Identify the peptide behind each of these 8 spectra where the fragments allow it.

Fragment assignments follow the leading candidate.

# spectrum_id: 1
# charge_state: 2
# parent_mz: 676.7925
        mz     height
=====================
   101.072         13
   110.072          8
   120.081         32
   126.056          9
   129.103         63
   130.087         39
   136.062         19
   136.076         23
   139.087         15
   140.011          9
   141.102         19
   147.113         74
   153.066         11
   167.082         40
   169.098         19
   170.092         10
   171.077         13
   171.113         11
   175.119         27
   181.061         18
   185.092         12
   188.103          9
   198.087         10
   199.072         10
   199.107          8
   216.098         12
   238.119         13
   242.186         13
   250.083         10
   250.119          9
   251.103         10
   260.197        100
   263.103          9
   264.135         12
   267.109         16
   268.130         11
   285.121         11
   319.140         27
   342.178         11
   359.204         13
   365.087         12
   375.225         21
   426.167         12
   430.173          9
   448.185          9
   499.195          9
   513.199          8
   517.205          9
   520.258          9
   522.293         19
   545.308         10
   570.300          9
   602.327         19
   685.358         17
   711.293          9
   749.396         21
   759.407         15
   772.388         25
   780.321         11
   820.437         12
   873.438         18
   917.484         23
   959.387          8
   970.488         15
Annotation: 147.113 = y1+ | 260.197 = y2+ | 375.225 = y3+ | 522.293 = y4+ | 685.358 = y5+ | 772.388 = y6+ | 873.438 = y7+ | 970.488 = y8+ | 216.098 = b2+ | 129.103 = y1-H2O+ | 130.087 = y1-NH3+ | 242.186 = y2-H2O+ | 520.258 = y9-H3PO4++ | 198.087 = b2-H2O+ | 199.072 = b2-NH3+ | 285.121 = b3-H3PO4+ | 365.087 = b3-H2O+ | 101.072 = a1+ | 188.103 = a2+ | 171.113 = int. PT-CO | 199.107 = int. PT | 251.103 = int. SY | 263.103 = int. FD | 426.167 = int. YFD | 513.199 = int. SYFD | 120.081 = imm(F) | 136.076 = imm(Y)
Rank 1: QSS[Phospho]PTSYFDLK (confidence 0.99)
Explained intensity: 54%

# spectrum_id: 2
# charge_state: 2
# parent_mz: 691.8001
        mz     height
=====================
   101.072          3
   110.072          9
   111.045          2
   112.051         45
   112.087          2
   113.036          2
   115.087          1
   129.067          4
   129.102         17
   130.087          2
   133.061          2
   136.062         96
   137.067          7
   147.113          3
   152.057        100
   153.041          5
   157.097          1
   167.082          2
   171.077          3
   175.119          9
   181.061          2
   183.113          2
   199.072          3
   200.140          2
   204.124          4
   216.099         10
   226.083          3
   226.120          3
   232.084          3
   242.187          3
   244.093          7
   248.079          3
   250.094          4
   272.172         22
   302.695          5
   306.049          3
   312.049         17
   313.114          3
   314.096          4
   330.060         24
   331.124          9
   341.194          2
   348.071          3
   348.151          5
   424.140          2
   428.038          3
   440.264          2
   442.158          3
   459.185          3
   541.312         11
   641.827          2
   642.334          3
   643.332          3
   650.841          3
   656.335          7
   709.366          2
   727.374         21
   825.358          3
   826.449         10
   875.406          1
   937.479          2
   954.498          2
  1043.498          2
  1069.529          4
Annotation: 175.119 = y1+ | 272.172 = y2+ | 825.358 = y7+ | 216.099 = b2+ | 331.124 = b3+ | 459.185 = b4+ | 341.194 = y3-H3PO4+ | 440.264 = y4-H3PO4+ | 541.312 = y5-H3PO4+ | 656.335 = y6-H3PO4+ | 727.374 = y7-H3PO4+ | 826.449 = y8-H3PO4+ | 954.498 = y9-H3PO4+ | 1069.529 = y10-H3PO4+ | 199.072 = b2-NH3+ | 313.114 = b3-H2O+ | 314.096 = b3-NH3+ | 442.158 = b4-NH3+ | 101.072 = imm(Q) | 112.087 = imm(R-NH3)
Rank 1: TNDQVADTVS[Phospho]PR (confidence 0.98)
Explained intensity: 24%

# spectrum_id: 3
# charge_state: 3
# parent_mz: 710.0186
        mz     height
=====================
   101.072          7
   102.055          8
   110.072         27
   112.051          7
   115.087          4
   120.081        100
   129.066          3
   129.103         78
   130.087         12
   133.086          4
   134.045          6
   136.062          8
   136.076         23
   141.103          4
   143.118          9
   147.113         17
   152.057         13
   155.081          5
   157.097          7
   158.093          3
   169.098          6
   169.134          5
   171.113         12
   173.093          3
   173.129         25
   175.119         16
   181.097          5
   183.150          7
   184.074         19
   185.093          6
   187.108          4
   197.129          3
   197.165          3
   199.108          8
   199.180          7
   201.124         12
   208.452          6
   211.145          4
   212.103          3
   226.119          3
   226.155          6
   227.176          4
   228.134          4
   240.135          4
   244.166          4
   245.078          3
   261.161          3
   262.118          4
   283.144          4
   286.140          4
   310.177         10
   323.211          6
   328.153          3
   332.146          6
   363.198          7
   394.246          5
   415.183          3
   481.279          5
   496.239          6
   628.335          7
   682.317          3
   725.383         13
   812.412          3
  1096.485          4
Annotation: 147.113 = y1+ | 310.177 = y2+ | 496.239 = y4+ | 682.317 = y6+ | 1096.485 = y10+ | 129.103 = y1-H2O+ | 130.087 = y1-NH3+ | 141.103 = b3-H2O++ | 286.140 = int. GLD | 415.183 = int. GLDE | 102.055 = imm(E) | 120.081 = imm(F) | 136.076 = imm(Y)
Rank 1: KLGLDETFKGVEEADGEYK (confidence 0.90)
Explained intensity: 43%

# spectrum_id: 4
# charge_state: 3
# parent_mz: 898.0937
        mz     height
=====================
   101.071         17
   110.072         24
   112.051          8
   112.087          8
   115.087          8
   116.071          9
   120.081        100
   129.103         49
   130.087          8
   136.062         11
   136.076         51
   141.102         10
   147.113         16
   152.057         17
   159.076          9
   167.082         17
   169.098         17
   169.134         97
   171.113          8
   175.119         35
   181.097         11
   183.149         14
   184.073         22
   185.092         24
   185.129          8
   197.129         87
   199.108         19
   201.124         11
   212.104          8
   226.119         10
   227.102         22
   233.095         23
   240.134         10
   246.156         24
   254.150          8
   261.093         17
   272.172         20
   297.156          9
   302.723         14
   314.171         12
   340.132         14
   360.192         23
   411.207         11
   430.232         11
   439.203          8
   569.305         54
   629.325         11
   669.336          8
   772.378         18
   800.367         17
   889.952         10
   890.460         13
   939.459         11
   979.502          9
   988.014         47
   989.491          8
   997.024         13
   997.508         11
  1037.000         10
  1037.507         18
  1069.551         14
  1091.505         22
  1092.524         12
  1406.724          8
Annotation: 175.119 = y1+ | 246.156 = y2+ | 569.305 = y5+ | 1037.000 = y18++ | 261.093 = b2+ | 889.952 = y16-H3PO4++ | 988.014 = y18-H3PO4++ | 1069.551 = y19-H3PO4++ | 340.132 = b3-H2O+ | 439.203 = b4-H2O+ | 233.095 = a2+ | 254.150 = int. PVG | 360.192 = int. PVY | 101.071 = imm(Q) | 110.072 = imm(H) | 112.087 = imm(R-NH3) | 136.076 = imm(Y) | 890.460 = y16-H3PO4++ isotope | 1037.507 = y18++ isotope
Rank 1: EMPVYPVGYQTTSHLPRS[Phospho]PPEAR (confidence 0.65); EMPVYPVGYQTTS[Phospho]HLPRSPPEAR (confidence 0.10); EMPVYPVGYQTT[Phospho]SHLPRSPPEAR (confidence 0.05); EMPVYPVGYQT[Phospho]TSHLPRSPPEAR (confidence 0.05)
The doubt is over which residue is modified.

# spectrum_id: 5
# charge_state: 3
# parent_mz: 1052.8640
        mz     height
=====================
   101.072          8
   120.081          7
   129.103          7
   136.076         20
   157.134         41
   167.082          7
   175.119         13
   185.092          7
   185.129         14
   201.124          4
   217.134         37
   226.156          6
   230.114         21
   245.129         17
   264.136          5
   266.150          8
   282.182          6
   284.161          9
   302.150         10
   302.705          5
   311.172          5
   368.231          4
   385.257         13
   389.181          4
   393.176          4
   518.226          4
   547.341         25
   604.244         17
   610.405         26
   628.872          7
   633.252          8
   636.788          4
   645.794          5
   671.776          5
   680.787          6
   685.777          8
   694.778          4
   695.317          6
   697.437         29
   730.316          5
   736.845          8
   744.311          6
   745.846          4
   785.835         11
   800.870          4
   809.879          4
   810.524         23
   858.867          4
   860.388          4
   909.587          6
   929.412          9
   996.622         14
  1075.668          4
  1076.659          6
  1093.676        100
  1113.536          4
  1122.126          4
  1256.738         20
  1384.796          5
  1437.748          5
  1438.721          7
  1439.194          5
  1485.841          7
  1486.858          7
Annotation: 175.119 = y1+ | 385.257 = y3+ | 610.405 = y5+ | 697.437 = y6+ | 810.524 = y7+ | 909.587 = y8+ | 996.622 = y9+ | 1093.676 = y10+ | 547.341 = y10++ | 1256.738 = y11+ | 628.872 = y11++ | 1384.796 = y12+ | 1485.841 = y13+ | 185.129 = b2+ | 282.182 = b3+ | 368.231 = y3-NH3+ | 1075.668 = y10-H2O+ | 1437.748 = y26-H3PO4++ | 1113.536 = b11-H3PO4+ | 157.134 = a2+ | 167.082 = int. PS-H2O | 185.092 = int. PS | 201.124 = int. VT | 217.134 = int. PF-CO | 226.156 = int. PK | 230.114 = int. TQ | 245.129 = int. PF | 266.150 = int. PSV-H2O | 284.161 = int. PSV | 302.150 = int. PFG | 389.181 = int. QYP | 393.176 = int. TQY | 518.226 = int. PFGSE | 633.252 = int. PFGSED | 101.072 = imm(Q) | 120.081 = imm(F) | 136.076 = imm(Y)
Rank 1: ALPFGSEDARS[Phospho]PTYVTQYPSVLSPKPLR (confidence 0.60); ALPFGS[Phospho]EDARSPTYVTQYPSVLSPKPLR (confidence 0.30); ALPFGSEDARSPT[Phospho]YVTQYPSVLSPKPLR (confidence 0.05)
The doubt is over which residue is modified.

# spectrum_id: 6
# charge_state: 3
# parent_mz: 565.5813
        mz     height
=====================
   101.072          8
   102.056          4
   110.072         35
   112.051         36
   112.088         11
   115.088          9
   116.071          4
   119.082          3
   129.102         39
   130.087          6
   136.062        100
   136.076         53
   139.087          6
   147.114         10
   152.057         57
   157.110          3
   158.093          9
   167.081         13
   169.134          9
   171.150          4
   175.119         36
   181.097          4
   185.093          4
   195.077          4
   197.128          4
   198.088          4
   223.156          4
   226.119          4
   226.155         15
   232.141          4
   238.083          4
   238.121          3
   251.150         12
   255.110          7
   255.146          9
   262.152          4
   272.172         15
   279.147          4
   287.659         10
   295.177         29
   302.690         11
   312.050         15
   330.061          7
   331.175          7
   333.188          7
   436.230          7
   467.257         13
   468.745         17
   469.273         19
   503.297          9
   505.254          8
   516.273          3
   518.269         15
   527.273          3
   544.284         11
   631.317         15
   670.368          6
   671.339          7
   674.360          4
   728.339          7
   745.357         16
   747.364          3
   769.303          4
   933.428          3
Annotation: 175.119 = y1+ | 272.172 = y2+ | 544.284 = y5+ | 631.317 = y6+ | 745.357 = y7+ | 251.150 = b2+ | 436.230 = b4+ | 157.110 = y1-H2O+ | 158.093 = y1-NH3+ | 255.146 = y2-NH3+ | 728.339 = y7-NH3+ | 505.254 = b5-H3PO4+ | 769.303 = b7-H2O+ | 223.156 = a2+ | 101.072 = imm(Q) | 110.072 = imm(H) | 112.088 = imm(R-NH3) | 136.076 = imm(Y)
Rank 1: HLANS[Phospho]PSYNSGSQPR (confidence 0.75); HLANSPSY[Phospho]NSGSQPR (confidence 0.10); HLANSPS[Phospho]YNSGSQPR (confidence 0.10)
The doubt is over which residue is modified.

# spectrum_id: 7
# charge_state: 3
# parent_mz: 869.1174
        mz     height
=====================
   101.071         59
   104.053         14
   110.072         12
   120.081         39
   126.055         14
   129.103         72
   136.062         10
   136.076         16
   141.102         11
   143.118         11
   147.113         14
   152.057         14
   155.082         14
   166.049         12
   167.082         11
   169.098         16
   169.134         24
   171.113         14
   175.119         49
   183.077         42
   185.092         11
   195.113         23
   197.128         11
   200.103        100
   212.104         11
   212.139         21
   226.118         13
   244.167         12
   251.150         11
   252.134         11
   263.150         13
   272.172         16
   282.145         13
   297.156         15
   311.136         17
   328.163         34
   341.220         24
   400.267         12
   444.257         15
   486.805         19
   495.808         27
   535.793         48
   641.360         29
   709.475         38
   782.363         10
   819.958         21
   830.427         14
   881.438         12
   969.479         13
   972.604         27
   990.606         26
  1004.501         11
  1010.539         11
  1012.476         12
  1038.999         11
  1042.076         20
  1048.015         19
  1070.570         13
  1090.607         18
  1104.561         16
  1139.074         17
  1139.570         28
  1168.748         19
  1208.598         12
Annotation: 147.113 = y1+ | 244.167 = y2+ | 400.267 = y3+ | 709.475 = y6+ | 1070.570 = y9+ | 535.793 = y9++ | 200.103 = b2+ | 328.163 = b3+ | 1208.598 = b12+ | 129.103 = y1-H2O+ | 972.604 = y9-H3PO4+ | 486.805 = y9-H3PO4++ | 1042.076 = y20-H3PO4++ | 1090.607 = y21-H3PO4++ | 183.077 = b2-NH3+ | 311.136 = b3-NH3+ | 282.145 = int. PPS | 101.071 = imm(Q) | 104.053 = imm(M)
Rank 1: AQQPPPSSSQTVMPVPPS[Phospho]PVIRPK (confidence 0.90)
Explained intensity: 44%

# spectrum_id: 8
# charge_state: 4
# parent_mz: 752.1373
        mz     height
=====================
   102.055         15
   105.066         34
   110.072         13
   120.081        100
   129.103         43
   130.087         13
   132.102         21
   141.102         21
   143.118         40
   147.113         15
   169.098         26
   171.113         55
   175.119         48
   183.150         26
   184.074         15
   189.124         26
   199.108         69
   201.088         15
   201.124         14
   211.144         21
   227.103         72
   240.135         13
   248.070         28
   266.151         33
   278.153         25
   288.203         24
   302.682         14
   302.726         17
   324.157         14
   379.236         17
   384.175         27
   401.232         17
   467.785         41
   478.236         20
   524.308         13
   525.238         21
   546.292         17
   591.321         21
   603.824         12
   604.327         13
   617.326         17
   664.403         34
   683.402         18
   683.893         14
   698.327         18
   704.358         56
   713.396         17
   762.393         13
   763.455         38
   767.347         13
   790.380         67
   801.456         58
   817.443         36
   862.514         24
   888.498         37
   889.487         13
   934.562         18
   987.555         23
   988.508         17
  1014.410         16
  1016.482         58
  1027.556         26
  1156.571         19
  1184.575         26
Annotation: 175.119 = y1+ | 288.203 = y2+ | 934.562 = y9+ | 467.785 = y9++ | 713.396 = y13++ | 525.238 = b4+ | 790.380 = b7+ | 1016.482 = b9+ | 1184.575 = b11+ | 664.403 = y13-H3PO4++ | 763.455 = y15-H3PO4++ | 862.514 = y17-H3PO4++ | 762.393 = a7+ | 1156.571 = a11+ | 240.135 = int. PAA | 266.151 = int. PPA | 324.157 = int. PEP | 102.055 = imm(E)
Rank 1: [Gln->pyro-Glu]-QEQRPPAPEPAPTPTPVKS[Phospho]PPRGPAALR (confidence 0.85)
Explained intensity: 30%

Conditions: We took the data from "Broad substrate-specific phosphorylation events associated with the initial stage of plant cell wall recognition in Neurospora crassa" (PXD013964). This sample is of Neurospora crassa origin. Digested with trypsin. These spectra were measured on Q Exactive.